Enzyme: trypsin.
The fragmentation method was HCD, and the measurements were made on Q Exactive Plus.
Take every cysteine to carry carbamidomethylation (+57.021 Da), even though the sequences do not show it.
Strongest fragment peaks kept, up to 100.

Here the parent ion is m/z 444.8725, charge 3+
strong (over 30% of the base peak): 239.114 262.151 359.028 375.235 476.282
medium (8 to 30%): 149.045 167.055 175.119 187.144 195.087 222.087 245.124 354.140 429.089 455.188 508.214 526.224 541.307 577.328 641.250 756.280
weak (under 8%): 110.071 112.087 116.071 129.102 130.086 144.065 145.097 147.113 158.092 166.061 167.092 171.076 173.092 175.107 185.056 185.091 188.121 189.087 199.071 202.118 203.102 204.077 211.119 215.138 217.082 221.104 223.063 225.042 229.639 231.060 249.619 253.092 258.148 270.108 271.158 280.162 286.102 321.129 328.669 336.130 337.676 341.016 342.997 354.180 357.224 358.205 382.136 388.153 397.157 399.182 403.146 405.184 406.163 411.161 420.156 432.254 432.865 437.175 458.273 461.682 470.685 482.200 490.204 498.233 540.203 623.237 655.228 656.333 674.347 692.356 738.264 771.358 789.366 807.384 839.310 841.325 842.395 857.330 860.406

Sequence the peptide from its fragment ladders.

Precursor m/z 444.8725 at 3+ works out to 1331.596 Da neutral mass.

y fragments, read from the C-terminus, starting with one water and one proton (19.018):
y1 175.119: +156.101 = R
y2 262.151: +87.032 = S
y3 375.235: +113.084 = L/I
y4 476.282: +101.047 = T
y5 577.328: +101.046 = T
y6 692.356: +115.028 = D
y7 807.384: +115.028 = D
Spacing between the final y ion and MH+: 525.22 = residues left unassigned

b series (read from the N-terminus; start 1.007, a proton):
b2 239.114: +238.107 = a gap, perhaps H + T
b3 354.140: +115.026 = D
b4 455.188: +101.048 = T
b5 526.224: +71.036 = A
b6 641.250: +115.026 = D
b7 756.280: +115.030 = D
b8 857.330: +101.050 = T

Partial sequence: {238.107}DTADDTTLSR. Leu and Ile weigh the same, so both are written L.

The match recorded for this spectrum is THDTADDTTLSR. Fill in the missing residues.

238.107 Da is TH, whose residues add up to 238.107.
Its calculated mass is 1331.595 Da, and the precursor gives 1331.596.

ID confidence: 99%
Explained peaks: 110.071 immonium H; 112.087 immonium R-NH3; 145.097 int TA-CO; 158.092 y1-NH3; 173.092 int TA; 175.107 int TT-CO; 175.119 y1; 185.091 int TT-H2O; 187.144 int TL-CO; 188.121 y3++; 189.087 int DT-CO; 199.071 int DT-H2O; 203.102 int TT; 211.119 a2; 215.138 int TL; 217.082 int DT; 221.104 b2-H2O; 229.639 y4-H2O++; 231.060 int DD; 239.114 b2; 245.124 y2-NH3; 253.092 int HD; 262.151 y2; 280.162 y5-H2O++; 321.129 b6++; 336.130 b3-H2O; 337.676 y6-H2O++; 354.140 b3; 357.224 y3-H2O; 358.205 y3-NH3; 375.235 y3; 403.146 int DTAD; 420.156 b8-H2O++; 437.175 b4-H2O; 455.188 b4; 458.273 y4-H2O; 470.685 b9-H2O++; 476.282 y4; 498.233 a5; 508.214 b5-H2O; 526.224 b5; 577.328 y5; 623.237 b6-H2O; 641.250 b6; 674.347 y6-H2O; 692.356 y6; 738.264 b7-H2O; 756.280 b7; 789.366 y7-H2O; 807.384 y7; 839.310 b8-H2O; 857.330 b8; 860.406 y8-H2O